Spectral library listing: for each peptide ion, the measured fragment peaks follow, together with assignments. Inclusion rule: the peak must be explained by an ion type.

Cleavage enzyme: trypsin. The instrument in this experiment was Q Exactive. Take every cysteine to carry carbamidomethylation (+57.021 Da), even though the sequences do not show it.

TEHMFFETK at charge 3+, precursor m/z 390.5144
101.107 2 immonium K
110.071 33 immonium H
120.081 100 immonium F
129.102 25 y1-H2O
130.086 20 y1-NH3
147.113 23 y1
203.103 11 a2
230.149 5 y2-H2O
248.160 25 y2
249.098 18 internal EH-H2O
249.123 4 internal FE-CO
251.120 3 internal MF-CO
267.109 12 internal EH
267.148 4 internal FF-CO
269.105 5 internal HM
277.117 5 internal FE
279.117 2 internal MF
295.145 3 internal FF
350.145 14 b3-H2O
359.191 18 y3-H2O
368.155 27 b3
377.203 4 y3
380.138 5 internal EHM-H2O
398.152 6 internal EHM
481.187 4 b4-H2O
499.198 4 b4
524.271 7 y4
671.337 2 y5
802.376 5 y6
Assignment confidence: 99%

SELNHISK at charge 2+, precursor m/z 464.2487
102.054 14 immonium E
110.071 45 immonium H
129.102 37 y1-H2O
130.086 31 y1-NH3
147.112 23 y1
189.086 100 a2
217.082 61 b2
223.154 15 internal HI-CO
224.113 4 internal NH-CO
234.144 32 y2
251.149 14 internal HI
252.108 27 internal NH
347.227 6 y3
356.212 3 y6++
365.192 82 internal LNH
478.275 5 internal LNHI
484.286 15 y4
598.326 18 y5
711.413 25 y6
Assignment confidence: 99%

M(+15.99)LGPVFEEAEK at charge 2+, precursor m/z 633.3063
102.055 11 immonium E
120.080 14 immonium F
127.086 9 internal GP-CO
129.102 38 y1-H2O
130.086 19 y1-NH3
147.112 30 y1
155.081 14 internal GP
173.092 4 internal EA-CO
197.128 41 b2-CH4SO
201.086 5 internal EA
233.131 100 a2
249.123 6 internal FE-CO
254.149 22 b3-CH4SO
258.143 16 y2-H2O
261.126 54 b2
276.155 11 y2
277.118 13 internal FE
318.147 13 b3
330.129 5 internal EEA
344.196 4 internal PVF
347.192 15 y3
406.159 10 internal FEE
458.225 9 y4-H2O
473.239 7 internal PVFE
476.235 16 y4
477.197 5 internal FEEA
587.266 3 y5-H2O
602.282 6 internal PVFEE
605.276 20 y5
673.315 5 internal PVFEEA
752.342 39 y6
851.414 10 y7
948.466 28 y8
1005.487 41 y9
1118.562 5 y10
Assignment confidence: 99%

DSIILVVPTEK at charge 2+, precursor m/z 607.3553
84.045 8 immonium E-H2O
84.081 13 immonium K-NH3
86.097 100 immonium L/I
102.055 3 immonium E
129.103 17 y1-H2O
130.086 7 y1-NH3
147.113 10 y1
173.129 5 internal SI-CO
183.113 5 internal SI-H2O
185.165 5 internal LV-CO
197.129 5 internal VP
201.123 8 internal SI
203.066 6 b2
213.160 6 internal LV
276.155 6 y2
296.197 7 internal VVP
298.140 34 b3-H2O
310.141 4 internal PTE-H2O
314.208 3 internal SII
316.151 22 b3
326.245 6 internal ILV
328.152 5 internal PTE
377.204 5 y3
429.235 9 b4
456.247 16 y4-H2O
474.257 85 y4
573.324 18 y5
672.394 16 y6
785.478 27 y7
898.563 16 y8
Assignment confidence: 99%